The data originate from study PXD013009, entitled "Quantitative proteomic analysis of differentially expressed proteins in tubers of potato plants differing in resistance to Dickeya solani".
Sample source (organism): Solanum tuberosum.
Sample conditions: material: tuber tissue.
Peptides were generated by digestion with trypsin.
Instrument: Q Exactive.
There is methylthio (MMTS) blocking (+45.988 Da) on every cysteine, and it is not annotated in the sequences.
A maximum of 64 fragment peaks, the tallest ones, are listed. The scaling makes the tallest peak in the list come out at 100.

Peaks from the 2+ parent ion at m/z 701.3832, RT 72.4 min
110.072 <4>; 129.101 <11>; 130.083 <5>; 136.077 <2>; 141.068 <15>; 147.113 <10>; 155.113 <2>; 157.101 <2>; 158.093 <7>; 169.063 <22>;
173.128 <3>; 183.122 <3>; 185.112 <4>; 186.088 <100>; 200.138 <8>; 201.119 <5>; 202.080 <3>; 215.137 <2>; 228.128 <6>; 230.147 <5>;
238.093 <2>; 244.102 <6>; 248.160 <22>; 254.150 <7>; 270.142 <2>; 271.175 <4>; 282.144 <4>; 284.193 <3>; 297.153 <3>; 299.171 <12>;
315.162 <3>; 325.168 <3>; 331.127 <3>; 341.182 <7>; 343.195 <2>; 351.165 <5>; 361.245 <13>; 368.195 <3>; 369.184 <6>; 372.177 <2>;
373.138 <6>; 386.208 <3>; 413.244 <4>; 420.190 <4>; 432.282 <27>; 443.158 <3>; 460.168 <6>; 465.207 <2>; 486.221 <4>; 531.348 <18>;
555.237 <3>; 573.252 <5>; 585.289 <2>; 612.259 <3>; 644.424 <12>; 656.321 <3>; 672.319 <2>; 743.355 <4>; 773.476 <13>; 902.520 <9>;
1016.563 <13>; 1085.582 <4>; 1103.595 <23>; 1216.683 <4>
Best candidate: ANLSNEEIVALTK
Estimated probability: 0.99
Mods: none
Mass error: +0.5 ppm
Intensity explained: 69%
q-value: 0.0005
Order taken from the database: A1-N2, E7-I8
Interpreted peaks: 147.11 (y1), 248.16 (y2), 361.25 (y3), 432.28 (y4), 531.35 (y5), 773.48 (y7), 902.52 (y8), 1016.56 (y9), 1103.60 (y10), 1216.68 (y11), 186.09 (b2), 299.17 (b3), 386.21 (b4), 129.10 (y1-H2O), 230.15 (y2-H2O), 1085.58 (y10-H2O), 169.06 (b2-NH3), 282.14 (b3-NH3), 368.20 (b4-H2O), 612.26 (b6-NH3), 158.09 (a2), 271.18 (a3), 202.08 (internal SN), 331.13 (internal SNE), 372.18 (internal EEI), 373.14 (internal NEE), 460.17 (internal SNEE), 486.22 (internal NEEI)